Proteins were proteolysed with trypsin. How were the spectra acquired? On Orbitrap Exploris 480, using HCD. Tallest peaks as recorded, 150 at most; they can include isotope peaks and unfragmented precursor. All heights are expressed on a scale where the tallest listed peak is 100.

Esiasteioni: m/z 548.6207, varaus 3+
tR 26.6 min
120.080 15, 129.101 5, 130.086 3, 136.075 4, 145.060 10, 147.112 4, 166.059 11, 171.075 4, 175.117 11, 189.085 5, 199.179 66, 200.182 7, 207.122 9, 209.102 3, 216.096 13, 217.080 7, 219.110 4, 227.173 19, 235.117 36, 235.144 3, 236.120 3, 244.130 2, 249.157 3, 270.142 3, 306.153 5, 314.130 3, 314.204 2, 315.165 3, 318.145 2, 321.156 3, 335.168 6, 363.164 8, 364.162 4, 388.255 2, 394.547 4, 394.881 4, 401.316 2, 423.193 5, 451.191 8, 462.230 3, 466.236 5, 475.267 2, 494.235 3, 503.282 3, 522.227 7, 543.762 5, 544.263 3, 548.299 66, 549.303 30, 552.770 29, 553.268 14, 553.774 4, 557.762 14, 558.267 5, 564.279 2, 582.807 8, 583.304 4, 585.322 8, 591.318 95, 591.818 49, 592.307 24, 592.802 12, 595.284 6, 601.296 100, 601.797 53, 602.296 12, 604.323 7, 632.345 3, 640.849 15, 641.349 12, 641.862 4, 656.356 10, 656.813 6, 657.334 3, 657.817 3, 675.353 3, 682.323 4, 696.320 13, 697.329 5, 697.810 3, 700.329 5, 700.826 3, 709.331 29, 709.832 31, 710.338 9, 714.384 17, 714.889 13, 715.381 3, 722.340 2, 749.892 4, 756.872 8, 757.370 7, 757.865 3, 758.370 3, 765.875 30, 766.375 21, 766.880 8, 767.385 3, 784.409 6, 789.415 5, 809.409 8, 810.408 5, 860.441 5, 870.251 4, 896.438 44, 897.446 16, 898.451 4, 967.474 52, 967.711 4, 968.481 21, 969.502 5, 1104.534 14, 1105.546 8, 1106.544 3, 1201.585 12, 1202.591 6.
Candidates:
* ILSEPHASLTEQYR: 90%
PTMs: none | Molecular formula: C72H114N20O24 | Theoretical neutral mass: 1642.8315 Da | Error: +5.3 ppm | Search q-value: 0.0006 | Observed mass: 1642.840 Da | Order not fixed by the main ion series: Q12-Y13
Assignments: y1 175.12 | y3 466.24 | y4 595.28 | y5 696.32 | y6 809.41 | y7 896.44 | y8 967.47 | y9 1104.53 | y9²⁺ 552.77 | y10 1201.59 | y10²⁺ 601.30 | y12²⁺ 709.33 | y13²⁺ 765.88 | b2 227.17 | b3 314.20 | y2-NH3 321.16 | y9-H2O²⁺ 543.76 | y11-H2O²⁺ 656.81 | y12-H2O²⁺ 700.33 | y13-H2O²⁺ 756.87 | a2 199.18 | int(SE-CO) 189.09 | int(PH-CO) 207.12 | int(HA) 209.10 | int(SE) 217.08 | int(PH) 235.12 | int(PHA) 306.15 | int(SEP) 314.13 | int(SEPH) 451.19 | imm(Y) 136.08 | a2 iso1 200.18 | int(PH) iso1 236.12 | y9-H2O²⁺ iso1 544.26 | y9²⁺ iso1 553.27 | y9²⁺ iso2 553.77 | y10²⁺ iso1 601.80 | y10²⁺ iso2 602.30 | y5 iso1 697.33 | y12-H2O²⁺ iso1 700.83 | y12²⁺ iso1 709.83 | y12²⁺ iso2 710.34 | y13-H2O²⁺ iso1 757.37 | y13-H2O²⁺ iso2 757.87 | y13²⁺ iso1 766.38 | y13²⁺ iso2 766.88 | y13²⁺ iso3 767.39 | y6 iso1 810.41 | y7 iso1 897.45 | y7 iso2 898.45 | y8 iso1 968.48 | y9 iso1 1105.55 | y9 iso2 1106.54 | y10 iso1 1202.59
Likely also present: SGAFVPGIRPGEQTAR (3+), giving b2 145.06 | b3 216.10 | b4 363.16 | b5 462.23 | y7 758.37